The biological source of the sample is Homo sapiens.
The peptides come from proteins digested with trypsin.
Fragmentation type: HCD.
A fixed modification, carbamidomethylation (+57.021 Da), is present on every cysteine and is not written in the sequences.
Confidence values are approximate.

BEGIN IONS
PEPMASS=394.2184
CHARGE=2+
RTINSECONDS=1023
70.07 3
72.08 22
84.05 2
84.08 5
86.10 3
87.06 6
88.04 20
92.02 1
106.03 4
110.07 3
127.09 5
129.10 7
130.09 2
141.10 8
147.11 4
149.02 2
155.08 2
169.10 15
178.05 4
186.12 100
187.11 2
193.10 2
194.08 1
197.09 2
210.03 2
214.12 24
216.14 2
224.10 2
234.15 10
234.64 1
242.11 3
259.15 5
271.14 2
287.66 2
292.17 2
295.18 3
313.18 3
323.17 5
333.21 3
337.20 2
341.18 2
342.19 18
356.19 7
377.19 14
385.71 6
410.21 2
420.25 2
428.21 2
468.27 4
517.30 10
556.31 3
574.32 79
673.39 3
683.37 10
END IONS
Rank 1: NVGPSVSK (99%)
Calculated mass: 786.4236 Da | Backbone bonds with an ion: 7 of 7 | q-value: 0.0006 | Protein's organism: Homo sapiens | Measured neutral mass: 786.422 Da
Matched peaks:
70.07,Imm-P
72.08,Imm-V
84.08,Imm-K-NH3
87.06,a1
127.09,GP-CO internal
129.10,y1-H2O
130.09,y1-NH3
147.11,y1
155.08,GP internal
169.10,SV-H2O internal
186.12,a2
187.11,SV internal
197.09,b2-NH3
214.12,b2
216.14,y2-H2O
224.10,GPS-H2O internal
234.15,y2
242.11,GPS internal
259.15,y5 2+
271.14,b3
287.66,y6 2+
333.21,y3
337.20,y7 2+
341.18,VGPS internal
385.71,prec-NH3 2+
420.25,y4
517.30,y5
556.31,y6-H2O
574.32,y6
673.39,y7